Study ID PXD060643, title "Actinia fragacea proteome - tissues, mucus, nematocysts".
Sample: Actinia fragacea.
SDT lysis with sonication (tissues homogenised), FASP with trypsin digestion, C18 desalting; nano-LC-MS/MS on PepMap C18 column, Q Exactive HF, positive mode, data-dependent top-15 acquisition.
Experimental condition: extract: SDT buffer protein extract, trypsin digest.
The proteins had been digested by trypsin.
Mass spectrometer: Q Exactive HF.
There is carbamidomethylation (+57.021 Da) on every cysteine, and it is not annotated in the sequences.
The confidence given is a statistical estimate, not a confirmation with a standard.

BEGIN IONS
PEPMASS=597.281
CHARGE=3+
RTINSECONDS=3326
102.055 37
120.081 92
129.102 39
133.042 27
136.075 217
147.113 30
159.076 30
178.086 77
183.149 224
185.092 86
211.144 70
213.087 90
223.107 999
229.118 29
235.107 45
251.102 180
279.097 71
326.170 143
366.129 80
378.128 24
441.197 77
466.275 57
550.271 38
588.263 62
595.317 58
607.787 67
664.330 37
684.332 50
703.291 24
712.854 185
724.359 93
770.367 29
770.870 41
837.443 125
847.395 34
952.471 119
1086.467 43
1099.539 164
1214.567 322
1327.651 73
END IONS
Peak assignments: 147.113 = y(1) +K, 466.275 = y(3) +YR, 595.317 = y(4) +E, 724.359 = y(5) +E, 837.443 = y(6) +L, 952.471 = y(7) +D, 1099.539 = y(8) +F, 550.271 = y(8)(2+), 1214.567 = y(9) +D, 607.787 = y(9)(2+), 1327.651 = y(10) +I, 664.330 = y(10)(2+), 712.854 = y(11)(2+) +P, 770.367 = y(12)(2+) +D, 251.102 = b(2) +SY, 366.129 = b(3) +D, 129.102 = y(1)-H2O, 223.107 = a(2), 183.149 = PI-CO internal, 185.092 = DP-CO internal, 211.144 = PI internal, 213.087 = DP internal, 229.118 = ID internal, 279.097 = YD internal, 326.170 = DPI internal, 378.128 = DFD internal, 441.197 = DPID internal, 588.263 = PIDFD internal, 102.055 = imm(E), 120.081 = imm(F), 136.075 = imm(Y), 770.870 = y(12)(2+) isotope
Peptide call: SYDPIDFDLEEYRK
Confidence: almost certain, 99%
Could also be: none
Modified residues: none | Chemical formula: C81H116N18O28 | Intensity explained: 92% | Backbone bonds with an ion: 11 of 13 | Order not fixed by the main ion series: S1-Y2, Y12-R13